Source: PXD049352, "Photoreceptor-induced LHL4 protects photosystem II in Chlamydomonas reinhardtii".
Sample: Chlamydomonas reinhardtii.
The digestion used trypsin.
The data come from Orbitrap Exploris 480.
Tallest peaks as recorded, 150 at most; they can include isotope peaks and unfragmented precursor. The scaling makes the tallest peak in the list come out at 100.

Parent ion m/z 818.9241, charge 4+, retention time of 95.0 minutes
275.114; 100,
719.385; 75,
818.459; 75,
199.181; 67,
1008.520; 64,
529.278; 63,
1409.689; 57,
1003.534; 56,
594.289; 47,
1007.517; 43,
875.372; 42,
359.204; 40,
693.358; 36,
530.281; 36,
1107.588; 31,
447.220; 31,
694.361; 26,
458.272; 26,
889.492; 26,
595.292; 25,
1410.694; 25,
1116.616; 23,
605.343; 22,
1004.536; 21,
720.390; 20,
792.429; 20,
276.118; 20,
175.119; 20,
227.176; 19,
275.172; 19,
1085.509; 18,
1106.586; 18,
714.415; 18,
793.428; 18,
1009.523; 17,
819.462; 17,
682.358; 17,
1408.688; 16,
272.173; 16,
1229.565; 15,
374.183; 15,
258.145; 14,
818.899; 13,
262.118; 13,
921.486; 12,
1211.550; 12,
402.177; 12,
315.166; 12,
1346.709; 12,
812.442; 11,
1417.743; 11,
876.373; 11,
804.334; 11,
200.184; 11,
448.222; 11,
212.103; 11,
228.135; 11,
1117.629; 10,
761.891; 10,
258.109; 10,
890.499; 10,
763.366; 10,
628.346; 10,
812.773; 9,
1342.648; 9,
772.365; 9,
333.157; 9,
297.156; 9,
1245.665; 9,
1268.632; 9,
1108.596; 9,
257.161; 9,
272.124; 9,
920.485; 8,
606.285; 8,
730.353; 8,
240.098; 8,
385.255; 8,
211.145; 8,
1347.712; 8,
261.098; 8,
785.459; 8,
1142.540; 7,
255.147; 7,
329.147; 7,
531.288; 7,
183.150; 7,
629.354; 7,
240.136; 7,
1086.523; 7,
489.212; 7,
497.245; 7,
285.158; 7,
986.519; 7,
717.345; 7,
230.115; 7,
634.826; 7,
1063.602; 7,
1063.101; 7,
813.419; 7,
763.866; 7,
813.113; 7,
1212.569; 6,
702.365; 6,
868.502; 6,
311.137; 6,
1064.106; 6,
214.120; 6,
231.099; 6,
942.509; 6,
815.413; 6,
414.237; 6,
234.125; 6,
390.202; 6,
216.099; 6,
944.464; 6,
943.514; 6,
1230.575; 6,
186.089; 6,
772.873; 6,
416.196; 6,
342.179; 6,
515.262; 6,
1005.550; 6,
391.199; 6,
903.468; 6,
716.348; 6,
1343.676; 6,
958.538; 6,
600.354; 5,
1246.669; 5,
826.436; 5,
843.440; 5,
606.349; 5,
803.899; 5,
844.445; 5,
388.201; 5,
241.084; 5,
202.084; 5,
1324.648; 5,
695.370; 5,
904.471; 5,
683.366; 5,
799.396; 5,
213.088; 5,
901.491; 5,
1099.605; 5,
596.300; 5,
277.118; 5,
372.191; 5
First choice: AAEYMTHAPLGSLNSVGGVATEINAVNFVSPR (confidence 90%)
Monoisotopic mass: 3271.6296 Da; Precursor error: +11.5 ppm; Bond coverage: 20 of 31; Source protein: Photosystem II CP43 reaction center protein (psbC, P10898); Location: 380-411; Protein's organism: Chlamydomonas reinhardtii; Stretches of unproven order: A1-E3, Y4-H7, P9-L10, N14-S15, V16-V19, A25-V26
Fragment ions: 175.12 [y1], 214.12 [VGG internal], 228.14 [GVA internal], 240.14 [LGS-H2O internal], 255.15 [y2-NH3], 258.15 [LGS internal], 272.12 [b3], 272.17 [y2], 285.16 [NAV internal], 297.16 [SLN-H2O internal], 315.17 [SLN internal], 342.18 [y3-NH3], 359.20 [y3], 372.19 [GSLN internal], 414.24 [LNSV internal], 448.22 [NFVS internal], 458.27 [y4], 605.34 [y5], 606.29 [b12-H2O++], 606.35 [y5 isotope], 702.37 [y6-NH3], 719.39 [y6], 720.39 [y6 isotope], 763.37 [b15-H2O++], 763.87 [b15-H2O++ isotope], 772.37 [b15++], 772.87 [b15++ isotope], 804.33 [b7], 875.37 [b8], 876.37 [b8 isotope], 889.49 [y8], 890.50 [y8 isotope], 1003.53 [y9], 1004.54 [y9 isotope], 1085.51 [b10], 1116.62 [y10], 1117.63 [y10 isotope], 1142.54 [b11], 1211.55 [b12-H2O], 1229.57 [b12], 1230.58 [b12 isotope], 1245.67 [y11], 1246.67 [y11 isotope], 1268.63 [b26-H2O++], 1324.65 [b13-H2O], 1342.65 [b13], 1346.71 [y12], 1347.71 [y12 isotope], 1417.74 [y13]